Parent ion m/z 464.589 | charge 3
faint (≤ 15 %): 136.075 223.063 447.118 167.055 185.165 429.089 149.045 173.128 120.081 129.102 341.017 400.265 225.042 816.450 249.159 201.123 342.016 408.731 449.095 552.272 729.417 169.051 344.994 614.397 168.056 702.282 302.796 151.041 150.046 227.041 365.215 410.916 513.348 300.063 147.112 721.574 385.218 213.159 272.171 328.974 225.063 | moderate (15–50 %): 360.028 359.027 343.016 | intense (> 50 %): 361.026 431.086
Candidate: EGLYLSDTLPRK (prob. 0.90)
Mods: none | Cleavages seen: 6 of 11 | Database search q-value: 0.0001
Assignments:
y1: 147.11
y3: 400.27
y4: 513.35
y5: 614.40
y6: 729.42
y6^2: 365.22
y7: 816.45
y7^2: 408.73
y1-18: 129.10
immonium Y: 136.08

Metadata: Source species: Mus musculus. Sample details: strain: NRAS-mutated mouse melanoma cells; material: cultured melanoma cells; medium: HAM F-12 with 10% fetal bovine serum; extract: anti-ARAF immunoprecipitation, on-bead tryptic digest. Enzyme: trypsin. Spectra were recorded on Q Exactive HF-X using HCD fragmentation.